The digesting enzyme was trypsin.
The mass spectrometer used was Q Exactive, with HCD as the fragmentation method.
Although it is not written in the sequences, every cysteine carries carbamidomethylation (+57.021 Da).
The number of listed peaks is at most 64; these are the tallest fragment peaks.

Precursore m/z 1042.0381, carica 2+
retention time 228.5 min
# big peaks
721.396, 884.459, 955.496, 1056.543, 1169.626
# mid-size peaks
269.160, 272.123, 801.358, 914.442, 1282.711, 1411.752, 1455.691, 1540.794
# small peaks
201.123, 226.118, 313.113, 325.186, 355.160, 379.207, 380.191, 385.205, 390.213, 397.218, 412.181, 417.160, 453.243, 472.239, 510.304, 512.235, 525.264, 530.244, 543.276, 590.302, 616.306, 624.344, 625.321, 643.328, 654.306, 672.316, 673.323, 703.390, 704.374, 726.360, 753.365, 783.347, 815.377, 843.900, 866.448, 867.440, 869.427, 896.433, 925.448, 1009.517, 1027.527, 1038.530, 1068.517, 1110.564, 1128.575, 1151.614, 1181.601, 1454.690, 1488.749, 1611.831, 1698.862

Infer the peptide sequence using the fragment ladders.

From precursor m/z 1042.0381 and charge 2+, the neutral mass comes to 2082.062 Da.

y fragments, read from the C-terminus, starting with one water and one proton (19.018):
y2 269.160: +250.142 = a gap that could be H + L/I
y3 397.218: +128.058 = Q
y4 510.304: +113.086 = L/I
y5 624.344: +114.040 = N
y6 721.396: +97.052 = P
y7 884.459: +163.063 = Y
y8 955.496: +71.037 = A
y9 1056.543: +101.047 = T
y10 1169.626: +113.083 = L/I
y11 1282.711: +113.085 = L/I
y12 1411.752: +129.041 = E
y13 1540.794: +129.042 = E
y14 1611.831: +71.037 = A
y15 1698.862: +87.031 = S
From the end of the y ladder to the whole peptide (MH+): 384.21 = a gap, left open

From a start of one proton (1.007), the b ions read from the N-terminal end:
b? 272.123: +271.116 = a gap that could be D + R
b? 385.205: +113.082 = L/I
b? 472.239: +87.034 = S
b? 543.276: +71.037 = A
b? 672.316: +129.040 = E
b? 801.358: +129.042 = E
b? 914.442: +113.084 = L/I
b? 1027.527: +113.085 = L/I
b? 1128.575: +101.048 = T

The steps fix {271.116}LSAEELLTAYPNLQ{250.142}, where a mass stands for residues that they leave open. Leu and Ile weigh the same, so both are written L.

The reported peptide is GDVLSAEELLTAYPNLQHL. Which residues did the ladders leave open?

GDV weighs 271.117, for the gap of 271.116.
HL weighs 250.143, for the gap of 250.142.
The whole peptide comes to 2082.063 Da, against 2082.062 measured.

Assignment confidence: confident, 99%
Assigned peaks:
| m/z | ion |
|---|---|
| 201.123 | int(LS) |
| 269.160 | y2 |
| 272.123 | b3 |
| 325.186 | int(PNL) |
| 379.207 | y3-H2O |
| 380.191 | y3-NH3 |
| 385.205 | b4 |
| 397.218 | y3 |
| 417.160 | int(SAEE) |
| 453.243 | int(PNLQ) |
| 472.239 | b5 |
| 510.304 | y4 |
| 525.264 | b6-H2O |
| 543.276 | b6 |
| 590.302 | int(PNLQH) |
| 624.344 | y5 |
| 654.306 | b7-H2O |
| 672.316 | b7 |
| 704.374 | y6-NH3 |
| 721.396 | y6 |
| 783.347 | b8-H2O |
| 801.358 | b8 |
| 867.440 | y7-NH3 |
| 884.459 | y7 |
| 896.433 | b9-H2O |
| 914.442 | b9 |
| 955.496 | y8 |
| 1009.517 | b10-H2O |
| 1027.527 | b10 |
| 1038.530 | y9-H2O |
| 1056.543 | y9 |
| 1110.564 | b11-H2O |
| 1128.575 | b11 |
| 1151.614 | y10-H2O |
| 1169.626 | y10 |
| 1181.601 | b12-H2O |
| 1282.711 | y11 |
| 1411.752 | y12 |
| 1540.794 | y13 |
| 1611.831 | y14 |
| 1698.862 | y15 |